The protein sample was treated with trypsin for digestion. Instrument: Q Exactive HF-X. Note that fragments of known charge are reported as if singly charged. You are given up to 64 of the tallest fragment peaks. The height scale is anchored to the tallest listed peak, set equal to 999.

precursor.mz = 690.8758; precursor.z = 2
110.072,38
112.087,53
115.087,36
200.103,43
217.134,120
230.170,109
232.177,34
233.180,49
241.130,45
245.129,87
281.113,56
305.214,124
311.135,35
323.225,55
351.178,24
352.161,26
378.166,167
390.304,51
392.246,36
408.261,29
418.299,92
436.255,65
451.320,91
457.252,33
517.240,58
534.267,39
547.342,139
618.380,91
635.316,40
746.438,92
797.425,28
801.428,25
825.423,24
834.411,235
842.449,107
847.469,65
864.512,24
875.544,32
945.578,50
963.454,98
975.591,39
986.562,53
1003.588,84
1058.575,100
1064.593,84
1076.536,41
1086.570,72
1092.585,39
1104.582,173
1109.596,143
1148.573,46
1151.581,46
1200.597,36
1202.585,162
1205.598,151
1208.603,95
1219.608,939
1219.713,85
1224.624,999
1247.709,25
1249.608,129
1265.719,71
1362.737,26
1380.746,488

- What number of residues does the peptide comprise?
  The peptide is 9 residues long.

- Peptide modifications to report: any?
  Yes. Reportable: a TMTpro tag on the N-terminus.

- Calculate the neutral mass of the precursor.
  The neutral mass is 1379.737 Da, from (m/z − 1.00728) × 2.

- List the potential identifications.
  (tmtpro)-LEAQTRPFD
ID confidence: very strong

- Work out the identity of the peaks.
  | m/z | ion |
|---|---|
| 112.087 | immonium R-NH3 |
| 281.113 | y2 |
| 305.214 | cleaved tag |
| 378.166 | y3 |
| 390.304 | a1 |
| 418.299 | b1 |
| 457.252 | int. AQTR |
| 517.240 | y4-NH3 |
| 534.267 | y4 |
| 547.342 | b2 |
| 618.380 | b3 |
| 635.316 | y5 |
| 746.438 | b4 |
| 834.411 | y7 |
| 963.454 | y8 |
| 975.591 | a6 |
| 986.562 | b6-NH3 |
| 1003.588 | b6 |
| 1219.713 | a8 |
| 1247.709 | b8 |
| 1380.746 | p |

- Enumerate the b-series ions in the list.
  b1, b2, b3, b4, b6 and b8.

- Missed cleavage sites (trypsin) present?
  None.